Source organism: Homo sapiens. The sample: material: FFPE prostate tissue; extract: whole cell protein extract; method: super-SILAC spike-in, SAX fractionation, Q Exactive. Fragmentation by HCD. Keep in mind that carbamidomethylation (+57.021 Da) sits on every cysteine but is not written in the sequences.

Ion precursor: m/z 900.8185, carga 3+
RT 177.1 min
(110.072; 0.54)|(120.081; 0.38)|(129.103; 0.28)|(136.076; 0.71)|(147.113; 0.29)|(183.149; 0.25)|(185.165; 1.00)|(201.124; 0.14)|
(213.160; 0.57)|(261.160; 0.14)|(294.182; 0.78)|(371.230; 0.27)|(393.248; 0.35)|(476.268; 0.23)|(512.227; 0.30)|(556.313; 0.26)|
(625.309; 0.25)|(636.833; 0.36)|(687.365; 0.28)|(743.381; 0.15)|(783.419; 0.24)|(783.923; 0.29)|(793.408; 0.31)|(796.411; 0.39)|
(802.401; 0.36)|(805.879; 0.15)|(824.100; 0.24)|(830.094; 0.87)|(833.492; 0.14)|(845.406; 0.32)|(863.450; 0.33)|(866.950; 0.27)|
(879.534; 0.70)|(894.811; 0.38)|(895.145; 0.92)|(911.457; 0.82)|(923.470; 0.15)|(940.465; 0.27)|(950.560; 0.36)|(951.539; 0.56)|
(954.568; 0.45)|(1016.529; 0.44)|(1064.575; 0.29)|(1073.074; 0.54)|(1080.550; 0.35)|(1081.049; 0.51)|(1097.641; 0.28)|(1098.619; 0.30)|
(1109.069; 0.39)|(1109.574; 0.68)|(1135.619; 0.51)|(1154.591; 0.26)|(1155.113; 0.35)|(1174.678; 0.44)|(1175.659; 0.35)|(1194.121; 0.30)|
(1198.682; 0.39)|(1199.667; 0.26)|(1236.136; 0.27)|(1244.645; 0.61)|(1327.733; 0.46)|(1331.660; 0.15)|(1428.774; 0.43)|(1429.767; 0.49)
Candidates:
1. IVTGLGHDASIAHTETFAPILYVFK	very high
PTMs: none | Chemical formula: C127H194N30O35 | Intensity explained: 77% | Bonds covered: 19 of 24 | Neutral mass: 2699.434 Da
Marked peaks: 147.113 y1, 294.182 y2, 393.248 y3, 556.313 y4, 879.534 y7, 950.560 y8, 1097.641 y9, 1198.682 y10, 1327.733 y11, 1428.774 y12, 783.419 y13(2+), 1080.550 y19(2+), 1109.069 y20(2+), 1194.121 y22(2+), 796.411 y22(3+), 1244.645 y23(2+), 830.094 y23(3+), 213.160 b2, 371.230 b4, 793.408 b8, 1064.575 b11, 1135.619 b12, 636.833 b13(2+), 687.365 b14(2+), 802.401 b16(2+), 911.457 b18(2+), 1016.529 b20(2+), 1073.074 b21(2+), 1154.591 b22(2+), 129.103 y1-H2O, 1236.136 y23-NH3(2+), 866.950 b17-H2O(2+), 185.165 a2, 894.811 parent-H2O(3+), 895.145 parent-NH3(3+), 201.124 int VT, 110.072 H immonium, 120.081 F immonium, 136.076 Y immonium, 783.923 y13(2+) M+1, 1081.049 y19(2+) M+1, 1109.574 y20(2+) M+1, 1429.767 y12 M+1